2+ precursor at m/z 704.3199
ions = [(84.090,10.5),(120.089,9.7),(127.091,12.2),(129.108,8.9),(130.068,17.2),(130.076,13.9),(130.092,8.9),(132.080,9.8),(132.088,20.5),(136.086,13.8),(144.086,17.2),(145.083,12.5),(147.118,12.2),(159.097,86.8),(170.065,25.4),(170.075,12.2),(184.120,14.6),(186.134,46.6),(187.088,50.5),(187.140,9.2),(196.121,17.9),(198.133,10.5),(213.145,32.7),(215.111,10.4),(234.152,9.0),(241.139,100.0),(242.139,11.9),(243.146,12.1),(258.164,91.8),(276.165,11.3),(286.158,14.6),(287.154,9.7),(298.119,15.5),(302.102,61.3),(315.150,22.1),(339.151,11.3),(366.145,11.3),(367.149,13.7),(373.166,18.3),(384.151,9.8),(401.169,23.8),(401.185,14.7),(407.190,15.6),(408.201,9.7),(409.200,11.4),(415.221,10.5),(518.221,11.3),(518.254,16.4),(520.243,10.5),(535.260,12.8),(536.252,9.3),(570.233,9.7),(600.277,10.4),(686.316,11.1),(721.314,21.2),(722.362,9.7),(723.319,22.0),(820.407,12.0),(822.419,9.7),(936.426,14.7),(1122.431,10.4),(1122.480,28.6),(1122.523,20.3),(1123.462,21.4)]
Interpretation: WVDADVWQMEK as its M+1 isotope (80%); other (20%)
Marked peaks: [(130.09, "y1-17"), (147.12, "y1"), (159.10, "a1"), (258.16, "a2"), (276.17, "y2"), (286.16, "b2"), (302.10, "int(DAD)"), (401.17, "int(VDAD)"), (401.19, "b3"), (407.19, "y3"), (518.22, "y4-17"), (535.26, "y4"), (686.32, "b6"), (820.41, "y6")]

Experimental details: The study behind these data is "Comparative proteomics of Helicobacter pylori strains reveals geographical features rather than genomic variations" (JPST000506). Sample details: organism: Helicobacter pylori. Proteolytic enzyme: trypsin.